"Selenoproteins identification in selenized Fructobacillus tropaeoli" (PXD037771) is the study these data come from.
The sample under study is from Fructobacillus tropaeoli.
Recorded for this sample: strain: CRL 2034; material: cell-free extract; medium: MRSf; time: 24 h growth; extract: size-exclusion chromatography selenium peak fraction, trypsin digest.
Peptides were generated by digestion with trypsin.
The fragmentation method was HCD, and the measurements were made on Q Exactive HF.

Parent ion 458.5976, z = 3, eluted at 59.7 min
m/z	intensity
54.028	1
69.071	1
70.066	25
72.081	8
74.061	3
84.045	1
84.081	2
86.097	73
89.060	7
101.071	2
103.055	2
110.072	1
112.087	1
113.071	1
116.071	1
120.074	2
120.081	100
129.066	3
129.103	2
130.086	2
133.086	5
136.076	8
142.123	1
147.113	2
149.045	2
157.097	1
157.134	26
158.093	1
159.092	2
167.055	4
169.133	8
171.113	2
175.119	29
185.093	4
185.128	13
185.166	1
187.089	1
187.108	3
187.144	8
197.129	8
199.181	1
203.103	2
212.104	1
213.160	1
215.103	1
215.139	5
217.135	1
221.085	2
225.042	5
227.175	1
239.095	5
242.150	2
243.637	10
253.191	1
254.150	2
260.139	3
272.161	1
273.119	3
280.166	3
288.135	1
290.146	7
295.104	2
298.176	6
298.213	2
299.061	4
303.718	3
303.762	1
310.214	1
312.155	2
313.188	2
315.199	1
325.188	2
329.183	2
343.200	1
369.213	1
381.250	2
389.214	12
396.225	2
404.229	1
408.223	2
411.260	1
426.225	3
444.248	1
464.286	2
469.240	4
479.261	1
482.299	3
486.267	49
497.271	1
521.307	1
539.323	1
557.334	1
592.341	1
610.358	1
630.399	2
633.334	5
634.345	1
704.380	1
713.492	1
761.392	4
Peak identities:
F immonium	120.081
L/I immonium	86.097
y4	486.267
y1	175.119
a2	157.134
P immonium	70.066
b2	185.128
y3	389.214
y4 2+	243.637
int. PV	197.129
int. PV-CO	169.133
int. IT-CO	187.144
V immonium	72.081
y2	290.146
int. IT	215.139
y5	633.334
y4-NH3	469.240
y7	761.392
int. TT-H2O	185.093
int. VD-CO	187.108
y2-NH3	273.119
b5-H2O	482.299
T immonium	74.061
int. GA	129.066
int. PVD	312.155
int. TT	203.103
b3	298.213
int. LGA	242.150
int. TLG-H2O	254.150
int. GA-CO	101.071
b4-H2O	381.250
int. LG	171.113
int. LI-CO	199.181
y1-NH3	158.093
y9-H2O 2+	479.261
int. LI	227.175
int. TLG	272.161
int. TLGA	343.200
int. VD	215.103
R-NH3 immonium	112.087
Ranking:
1. ALITTLGAFPVDR | 99%
Molecular formula: C63H104N16O18
Calculated monoisotopic mass: 1372.7715 Da
Cleavages seen: 8 of 12
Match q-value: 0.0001
Neutral mass: 1372.771 Da
Order taken from the database: A1-L2, T4-L6, G7-A8